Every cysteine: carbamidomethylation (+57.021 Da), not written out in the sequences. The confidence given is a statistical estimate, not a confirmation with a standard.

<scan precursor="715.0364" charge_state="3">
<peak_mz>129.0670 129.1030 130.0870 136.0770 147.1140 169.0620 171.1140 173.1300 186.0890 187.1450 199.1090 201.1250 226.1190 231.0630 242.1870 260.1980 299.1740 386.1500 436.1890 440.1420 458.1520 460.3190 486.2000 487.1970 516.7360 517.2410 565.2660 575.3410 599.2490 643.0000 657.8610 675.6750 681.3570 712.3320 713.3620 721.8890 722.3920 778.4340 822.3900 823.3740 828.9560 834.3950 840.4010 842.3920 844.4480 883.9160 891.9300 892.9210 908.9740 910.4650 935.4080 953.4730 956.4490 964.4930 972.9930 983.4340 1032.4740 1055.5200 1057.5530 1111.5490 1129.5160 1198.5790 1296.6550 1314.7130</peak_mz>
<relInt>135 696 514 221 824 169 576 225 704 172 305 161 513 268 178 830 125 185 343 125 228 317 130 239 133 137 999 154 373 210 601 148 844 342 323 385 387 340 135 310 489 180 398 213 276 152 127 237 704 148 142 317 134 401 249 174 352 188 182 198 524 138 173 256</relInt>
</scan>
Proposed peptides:
1. TPQCTIQGSIGRPGDDTVLK: 99%
Elemental formula: C89H151N27O32S | Matched intensity: 62% | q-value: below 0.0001 | Neutral mass: 2142.087 Da | Stretches of unproven order: G8-I10, G11-R12, P13-D15
Peak identities: y1-H2O at 129.1030 | y1-NH3 at 130.0870 | y1 at 147.1140 | a2 at 171.1140 | int. SI-CO at 173.1300 | int. QG at 186.0890 | b2 at 199.1090 | int. SI at 201.1250 | int. PQ at 226.1190 | int. DD at 231.0630 | y2-H2O at 242.1870 | y2 at 260.1980 | a3 at 299.1740 | int. PQC at 386.1500 | y4 at 460.3190 | b4 at 487.1970 | y5 at 575.3410 | y13^2 at 657.8610 | y19^3 at 681.3570 | y14^2 at 721.8890 | y14^2 M+1 at 722.3920 | y15^2 at 778.4340 | y16^2 at 828.9560 | b16^2 at 842.3920 | y8 at 844.4480 | b17-H2O^2 at 883.9160 | b17^2 at 892.9210 | y17^2 at 908.9740 | y18-NH3^2 at 964.4930 | y18^2 at 972.9930 | y10 at 1057.5530 | y13 at 1314.7130

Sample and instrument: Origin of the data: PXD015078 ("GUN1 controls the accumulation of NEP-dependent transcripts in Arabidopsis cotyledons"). The analysed material came from Arabidopsis thaliana. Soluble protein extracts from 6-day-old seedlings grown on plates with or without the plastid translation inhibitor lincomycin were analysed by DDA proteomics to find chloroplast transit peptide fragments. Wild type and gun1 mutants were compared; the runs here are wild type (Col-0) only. Recorded for this sample: strain: Col-0; genotype: wild type; material: seedlings (cotyledons); treatment: lincomycin; time: 6 days after sowing; extract: soluble protein fraction. Proteins were digested with trypsin. Which instrument? Q Exactive.